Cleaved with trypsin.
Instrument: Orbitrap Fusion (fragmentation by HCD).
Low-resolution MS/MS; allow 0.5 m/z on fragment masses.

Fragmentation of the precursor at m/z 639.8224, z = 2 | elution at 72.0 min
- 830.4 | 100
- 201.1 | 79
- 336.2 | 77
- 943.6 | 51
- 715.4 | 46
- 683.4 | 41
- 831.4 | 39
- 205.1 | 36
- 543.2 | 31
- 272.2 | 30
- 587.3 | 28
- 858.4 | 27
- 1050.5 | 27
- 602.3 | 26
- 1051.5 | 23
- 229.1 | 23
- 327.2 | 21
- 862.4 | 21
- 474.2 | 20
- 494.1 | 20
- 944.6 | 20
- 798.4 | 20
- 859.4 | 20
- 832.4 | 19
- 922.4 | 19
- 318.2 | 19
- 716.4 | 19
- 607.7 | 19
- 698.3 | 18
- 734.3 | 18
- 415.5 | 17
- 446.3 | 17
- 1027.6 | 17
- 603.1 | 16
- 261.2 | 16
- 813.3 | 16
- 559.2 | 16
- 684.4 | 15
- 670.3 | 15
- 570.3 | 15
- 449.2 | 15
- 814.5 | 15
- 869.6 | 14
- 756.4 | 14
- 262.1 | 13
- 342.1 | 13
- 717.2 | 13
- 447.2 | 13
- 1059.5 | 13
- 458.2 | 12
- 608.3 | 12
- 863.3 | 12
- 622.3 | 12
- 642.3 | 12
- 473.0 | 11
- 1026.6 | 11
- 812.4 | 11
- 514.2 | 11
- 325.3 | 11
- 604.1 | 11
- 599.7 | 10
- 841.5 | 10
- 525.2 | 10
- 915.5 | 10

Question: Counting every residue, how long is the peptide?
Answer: A total of 11 residues.

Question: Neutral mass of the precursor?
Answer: Neutral mass: 1277.630 Da; formula: (m/z − 1.00728) × 2.

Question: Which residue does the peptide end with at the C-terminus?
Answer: L/I (leucine or isoleucine).

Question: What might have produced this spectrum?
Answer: DIKPDNFLM(ox)GL
Confidence: fairly confident
Competing matches: DLKPDNFLM(ox)GL (doubtful)

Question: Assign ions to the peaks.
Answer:
201.1 a2
229.1 b2
336.2 y3
449.2 y4
683.4 b6
684.4 b6 iso1
812.4 b7-H2O
830.4 b7
831.4 b7 iso1
915.5 a8
922.4 y8
943.6 b8
944.6 b8 iso1
1050.5 y9